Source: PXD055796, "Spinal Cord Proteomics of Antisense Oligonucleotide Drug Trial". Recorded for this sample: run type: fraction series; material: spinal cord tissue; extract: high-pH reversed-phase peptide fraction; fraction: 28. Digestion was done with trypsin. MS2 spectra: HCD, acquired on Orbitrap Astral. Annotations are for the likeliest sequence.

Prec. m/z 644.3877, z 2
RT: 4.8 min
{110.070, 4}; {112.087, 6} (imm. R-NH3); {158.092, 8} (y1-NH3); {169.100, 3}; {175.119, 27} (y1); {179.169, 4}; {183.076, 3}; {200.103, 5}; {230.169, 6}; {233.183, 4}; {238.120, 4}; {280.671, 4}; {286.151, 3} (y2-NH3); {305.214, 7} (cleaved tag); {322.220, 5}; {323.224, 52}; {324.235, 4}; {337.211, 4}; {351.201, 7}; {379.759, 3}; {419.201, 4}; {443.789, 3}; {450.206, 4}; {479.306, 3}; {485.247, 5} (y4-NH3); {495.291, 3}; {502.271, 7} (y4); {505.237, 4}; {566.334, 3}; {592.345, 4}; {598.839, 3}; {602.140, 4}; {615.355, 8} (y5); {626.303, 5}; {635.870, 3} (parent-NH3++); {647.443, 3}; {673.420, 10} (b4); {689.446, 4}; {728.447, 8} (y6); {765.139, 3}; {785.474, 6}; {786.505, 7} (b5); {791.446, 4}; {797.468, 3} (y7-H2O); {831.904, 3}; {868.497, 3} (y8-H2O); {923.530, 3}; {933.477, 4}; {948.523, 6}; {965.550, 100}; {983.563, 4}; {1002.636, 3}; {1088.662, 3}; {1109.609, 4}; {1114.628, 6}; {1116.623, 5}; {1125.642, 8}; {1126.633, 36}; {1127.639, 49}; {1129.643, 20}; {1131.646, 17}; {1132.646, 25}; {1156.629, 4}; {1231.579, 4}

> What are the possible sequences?
[+304.2071]-PASLIQAQR (99%)

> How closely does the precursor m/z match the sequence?
The error is -1.8 ppm, given a calculated m/z of 644.3888.

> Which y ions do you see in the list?
y1, y4, y5 and y6.